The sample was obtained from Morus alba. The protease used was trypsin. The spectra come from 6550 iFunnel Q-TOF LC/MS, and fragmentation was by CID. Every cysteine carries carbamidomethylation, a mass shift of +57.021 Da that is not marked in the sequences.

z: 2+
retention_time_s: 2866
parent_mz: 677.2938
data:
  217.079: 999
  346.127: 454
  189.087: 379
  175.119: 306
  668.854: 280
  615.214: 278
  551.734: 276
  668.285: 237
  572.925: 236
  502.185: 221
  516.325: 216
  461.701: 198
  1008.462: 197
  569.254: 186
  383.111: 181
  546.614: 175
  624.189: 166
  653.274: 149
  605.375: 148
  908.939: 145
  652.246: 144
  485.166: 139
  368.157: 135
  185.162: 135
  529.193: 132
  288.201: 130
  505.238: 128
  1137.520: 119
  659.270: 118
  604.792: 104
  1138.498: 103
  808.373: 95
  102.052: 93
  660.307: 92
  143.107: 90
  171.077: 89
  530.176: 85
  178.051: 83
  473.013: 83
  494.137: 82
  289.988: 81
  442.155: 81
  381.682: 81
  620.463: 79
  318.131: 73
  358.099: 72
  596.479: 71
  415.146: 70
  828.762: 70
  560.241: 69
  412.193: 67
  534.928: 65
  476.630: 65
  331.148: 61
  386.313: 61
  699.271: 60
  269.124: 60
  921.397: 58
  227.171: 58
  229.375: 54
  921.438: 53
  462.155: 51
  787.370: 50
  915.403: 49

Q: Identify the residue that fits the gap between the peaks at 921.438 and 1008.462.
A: The residue mass of serine (S) is 87.032, which matches the gap of 87.024.

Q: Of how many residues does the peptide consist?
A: The peptide has 11 residues.

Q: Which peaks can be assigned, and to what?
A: 175.12 (y1 +R) | 288.20 (y2 +L) | 921.44 (y7) | 1008.46 (y8 +S) | 1137.52 (y9 +E) | 569.25 (y9(2+)) | 217.08 (b2 +SE) | 346.13 (b3 +E) | 560.24 (y9-18(2+)) | 415.15 (b4-18) | 529.19 (b5-18) | 530.18 (b5-17) | 189.09 (a2) | 318.13 (a3) | 668.29 (precursor-18(2+))

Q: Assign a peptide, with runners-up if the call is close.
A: {"SEESNMCDLLR": "very high, 99%"}

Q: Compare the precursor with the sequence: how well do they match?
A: Error in ppm: +2.2 (calculated m/z 677.2923).

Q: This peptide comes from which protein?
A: Alcohol dehydrogenase 1 (L484_000865, W9SL73, Morus notabilis), residues 108 to 118 (other genes whose proteins hold it: 1).

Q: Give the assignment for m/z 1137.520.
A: m/z 1137.520 is labelled y9, which refers to the last 9 residues (ESNMCDLLR), charge 1+.

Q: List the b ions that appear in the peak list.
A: b2 and b3.